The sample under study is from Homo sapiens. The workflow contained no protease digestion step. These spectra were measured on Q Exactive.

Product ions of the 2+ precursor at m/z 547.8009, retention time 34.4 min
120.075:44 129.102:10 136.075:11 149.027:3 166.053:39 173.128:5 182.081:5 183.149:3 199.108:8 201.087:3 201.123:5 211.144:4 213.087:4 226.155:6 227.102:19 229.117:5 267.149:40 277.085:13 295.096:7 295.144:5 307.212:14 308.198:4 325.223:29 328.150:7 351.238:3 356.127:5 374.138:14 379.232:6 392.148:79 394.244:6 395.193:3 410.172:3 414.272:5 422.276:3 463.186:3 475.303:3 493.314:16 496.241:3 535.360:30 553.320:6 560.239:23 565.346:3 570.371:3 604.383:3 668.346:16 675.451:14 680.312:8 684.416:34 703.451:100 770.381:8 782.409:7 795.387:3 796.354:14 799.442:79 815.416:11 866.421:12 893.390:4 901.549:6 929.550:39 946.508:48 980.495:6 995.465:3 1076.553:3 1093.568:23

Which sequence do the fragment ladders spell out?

From precursor m/z 547.8009 and charge 2+, the neutral mass comes to 1093.587 Da.

The y-ion series, read from the C-terminus, with a start of 19.018 (water plus a proton):
y1 166.053: +147.035 = M(+15.99)
y2 295.096: +129.043 = E
y3 392.148: +97.052 = P
y4 463.186: +71.038 = A
y5 560.239: +97.053 = P
y7 770.381: +210.142 = a gap consistent with L/I + P
Between the last y ion and the whole peptide (MH+): 324.21 = residues left unassigned

b series read N-terminus first; origin at a proton (1.007):
b2 226.155: +225.148 = a gap consistent with K + P
b3 325.223: +99.068 = V
b4 422.276: +97.053 = P
b5 535.360: +113.084 = L/I
b7 703.451: +168.091 = a gap consistent with A + P
b9 929.550: +226.099 = a gap consistent with E + P
Taking water and the last b ion from MH+ leaves 147.03 = M(+15.99)

What the steps support is [225.148 Da]VPLPAPEM(ox); they leave the rest open. I and L are not distinguished.

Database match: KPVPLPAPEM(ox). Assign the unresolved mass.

The gap of 225.148 is KP, calculated 225.148.
Calculated mass 1093.584 Da; observed 1093.587 Da.

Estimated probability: 99%
Fragment assignments:
166.053	y1
183.149	internal PL-CO
199.108	internal PE-CO
211.144	internal PL
226.155	b2
227.102	internal PE
277.085	y2-H2O
295.096	y2
307.212	b3-H2O
308.198	b3-NH3
325.223	b3
328.150	y3-CH4SO
374.138	y3-H2O
379.232	internal PLPA
392.148	y3
395.193	internal PAPE
422.276	b4
463.186	y4
496.241	y5-CH4SO
535.360	b5
560.239	y5
675.451	a7
703.451	b7
770.381	y7
901.549	a9
929.550	b9
Likely also present: FFDNRPGKL (2+, m/z 547.30): b2 295.144, b3 410.172, y4 414.272, y5 570.371, b5 680.312, y6 684.416, y7 799.442, y8 946.508